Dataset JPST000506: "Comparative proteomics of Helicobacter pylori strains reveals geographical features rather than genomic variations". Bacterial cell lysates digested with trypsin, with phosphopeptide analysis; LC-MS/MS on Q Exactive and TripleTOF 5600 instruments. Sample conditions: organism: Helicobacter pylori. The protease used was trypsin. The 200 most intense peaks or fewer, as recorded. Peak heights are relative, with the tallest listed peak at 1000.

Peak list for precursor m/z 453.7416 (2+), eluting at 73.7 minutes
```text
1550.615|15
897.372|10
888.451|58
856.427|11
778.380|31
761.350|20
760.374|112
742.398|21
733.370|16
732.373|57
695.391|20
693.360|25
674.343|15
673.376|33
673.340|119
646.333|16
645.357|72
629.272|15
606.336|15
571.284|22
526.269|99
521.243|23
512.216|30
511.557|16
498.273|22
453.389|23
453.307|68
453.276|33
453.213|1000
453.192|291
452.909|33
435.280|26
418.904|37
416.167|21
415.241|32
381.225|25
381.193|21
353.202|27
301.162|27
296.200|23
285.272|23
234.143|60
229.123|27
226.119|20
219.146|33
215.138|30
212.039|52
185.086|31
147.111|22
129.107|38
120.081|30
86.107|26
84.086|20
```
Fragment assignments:
120.08: Imm-F
147.11: y1+
234.14: y2+
301.16: b2+
381.19: b3-NH3+
526.27: b4+
606.34: y5+
673.34: b5+
674.34: b5+ isotope
693.36: y6+
732.37: a6+
733.37: a6+ isotope
760.37: b6+
Ranking:
- [+57.0215]-RSPQFSK, probability 0.85
Elemental formula: C39H63N13O12
Precursor error: -3.6 ppm
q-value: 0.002
Protein: Small ribosomal subunit protein uS9 (rpsI, P66637)
Species: Helicobacter pylori
Residues the ladder does not order: P3-Q4